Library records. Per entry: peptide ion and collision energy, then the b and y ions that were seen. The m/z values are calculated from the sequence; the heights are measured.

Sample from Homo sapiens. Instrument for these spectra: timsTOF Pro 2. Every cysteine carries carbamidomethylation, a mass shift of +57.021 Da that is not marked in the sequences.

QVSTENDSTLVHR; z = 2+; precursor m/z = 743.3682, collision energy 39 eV
312.178 : 100 (y2)
411.246 : 5 (y3)
524.330 : 40 (y4)
625.378 : 43 (y5)
712.410 : 50 (y6)
774.326 : 61 (b7)
827.437 : 9 (y7)
941.480 : 86 (y8)
1070.522 : 42 (y9)
1171.570 : 8 (y10)
1258.602 : 42 (y11)

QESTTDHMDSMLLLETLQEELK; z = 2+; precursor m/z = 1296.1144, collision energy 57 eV
389.239 : 100 (y3)
662.263 : 86 (b6)
759.425 : 79 (y6)
860.472 : 46 (y7)
930.362 : 31 (b8)
989.515 : 60 (y8)
1102.599 : 48 (y9)
1215.683 : 66 (y10)
1489.630 : 79 (b13)

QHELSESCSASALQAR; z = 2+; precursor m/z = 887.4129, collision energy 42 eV
395.167 : 100 (b3)
595.283 : 19 (b5)
645.368 : 13 (y6)
724.326 : 86 (b6)
803.437 : 100 (y8)
963.468 : 51 (y9)
1050.500 : 50 (y10)
1266.574 : 35 (y12)
1379.658 : 19 (y13)
1508.701 : 69 (y14)

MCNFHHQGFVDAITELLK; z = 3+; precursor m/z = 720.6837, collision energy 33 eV
292.078 : 67 (b2)
373.281 : 53 (y3)
406.121 : 48 (b3)
478.187 : 100 (b7^2)
502.324 : 43 (y4)
506.697 : 51 (b8^2)
580.232 : 99 (b9^2)
603.371 : 53 (y5)
629.766 : 96 (b10^2)
687.279 : 78 (b11^2)
690.249 : 63 (b5)
716.455 : 48 (y6)
722.798 : 51 (b12^2)
735.901 : 32 (y13^2)
779.340 : 77 (b13^2)
804.431 : 41 (y14^2)
827.308 : 75 (b6)
829.864 : 61 (b14^2)
877.965 : 96 (y15^2)
902.519 : 27 (y8)
934.986 : 83 (y16^2)
950.927 : 56 (b16^2)
1001.588 : 30 (y9)
1012.388 : 40 (b8)
1015.002 : 54 (y17^2)
1205.678 : 46 (y11)
1333.736 : 12 (y12)
1658.720 : 16 (b14)

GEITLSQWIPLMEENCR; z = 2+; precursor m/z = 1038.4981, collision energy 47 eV
300.155 : 64 (b3)
401.203 : 66 (b4)
449.193 : 36 (y3)
514.287 : 46 (b5)
578.235 : 85 (y4)
601.319 : 44 (b6)
707.278 : 24 (y5)
729.378 : 39 (b7)
915.457 : 44 (b8)
951.402 : 13 (y7)
1028.541 : 54 (b9)
1048.455 : 100 (y8)
1161.539 : 47 (y9)
1347.618 : 61 (y10)
1475.677 : 76 (y11)
1562.709 : 26 (y12)

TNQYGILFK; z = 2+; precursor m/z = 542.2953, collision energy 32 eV
216.098 : 52 (b2)
294.181 : 42 (y2)
344.156 : 41 (b3)
407.265 : 54 (y3)
507.220 : 54 (b4)
520.349 : 58 (y4)
577.371 : 100 (y5)
740.434 : 77 (y6)
868.493 : 35 (y7)
982.536 : 47 (y8)

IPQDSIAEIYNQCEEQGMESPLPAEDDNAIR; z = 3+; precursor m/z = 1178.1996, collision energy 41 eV
454.230 : 39 (b4)
473.283 : 41 (y4)
500.738 : 100 (y9^2)
588.310 : 12 (y5)
605.807 : 34 (y11^2)
649.323 : 44 (y12^2)
654.346 : 49 (b6)
703.337 : 32 (y6)
713.844 : 4 (y13^2)
725.383 : 36 (b7)
779.364 : 49 (y14^2)
807.875 : 62 (y15^2)
832.380 : 29 (y7)
854.425 : 52 (b8)
871.904 : 51 (y16^2)
903.417 : 20 (y8)
967.509 : 40 (b9)
1000.469 : 49 (y9)
1000.947 : 10 (y18^2)
1130.573 : 4 (b10)
1144.992 : 33 (y20^2)
1210.606 : 46 (y11)
1244.616 : 38 (b11)
1297.638 : 31 (y12)
1372.674 : 16 (b12)
1426.681 : 26 (y13)

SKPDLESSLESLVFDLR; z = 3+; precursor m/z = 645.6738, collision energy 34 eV
425.245 : 55 (y7^2)
541.298 : 22 (b5)
550.298 : 71 (y4)
649.367 : 100 (y5)
670.341 : 46 (b6)
757.373 : 31 (b7)
762.451 : 37 (y6)
844.405 : 27 (b8)
849.483 : 75 (y7)
860.444 : 39 (y15^2)
957.489 : 29 (b9)
978.525 : 30 (y8)
1086.531 : 15 (b10)
1173.563 : 27 (b11)

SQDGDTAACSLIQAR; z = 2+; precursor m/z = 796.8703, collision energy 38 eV
331.125 : 70 (b3)
374.215 : 51 (y3)
388.146 : 5 (b4)
487.299 : 100 (y4)
503.173 : 46 (b5)
604.221 : 27 (b6)
675.258 : 42 (b7)
687.415 : 54 (y6)
746.295 : 68 (b8)
847.445 : 58 (y7)
906.326 : 38 (b9)
918.483 : 70 (y8)
989.520 : 42 (y9)
1090.567 : 31 (y10)
1205.594 : 45 (y11)
1219.526 : 61 (b12)
1262.616 : 20 (y12)
1377.643 : 29 (y13)
1418.622 : 52 (b14)

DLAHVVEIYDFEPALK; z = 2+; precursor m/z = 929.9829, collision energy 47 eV
331.234 : 89 (y3)
428.287 : 81 (y4)
437.214 : 76 (b4)
536.283 : 67 (b5)
557.329 : 71 (y5)
635.351 : 66 (b6)
704.398 : 82 (y6)
764.394 : 34 (b7)
819.425 : 60 (y7)
877.478 : 31 (b8)
982.488 : 100 (y8)
1095.572 : 87 (y9)
1155.568 : 84 (b10)
1224.615 : 41 (y10)
1302.636 : 9 (b11)
1323.683 : 62 (y11)
1422.751 : 21 (y12)
1431.679 : 43 (b12)

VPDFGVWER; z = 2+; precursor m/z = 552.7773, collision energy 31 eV
490.241 : 96 (y3)
589.309 : 45 (y4)
646.331 : 89 (y5)
793.399 : 100 (y6)
908.426 : 75 (y7)
1005.479 : 75 (y8)

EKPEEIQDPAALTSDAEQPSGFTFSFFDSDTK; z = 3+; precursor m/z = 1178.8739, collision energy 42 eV
565.246 : 38 (y5)
661.335 : 100 (b12^2)
712.315 : 22 (y6)
755.375 : 54 (b14^2)
791.857 : 52 (y14^2)
848.407 : 66 (b16^2)
912.929 : 46 (b17^2)
969.452 : 55 (b8)
976.958 : 41 (b18^2)
1025.484 : 62 (b19^2)
1069.000 : 43 (b20^2)
1097.511 : 61 (b21^2)
1171.045 : 35 (b22^2)
1194.531 : 32 (y10)
1199.540 : 51 (y22^2)
1208.579 : 57 (b11)
1221.569 : 42 (b23^2)
1321.663 : 25 (b12)
1341.600 : 38 (y11)
1398.621 : 4 (y12)
1412.153 : 27 (b26^2)
1509.743 : 26 (b14)
1582.706 : 56 (y14)
1624.770 : 31 (b15)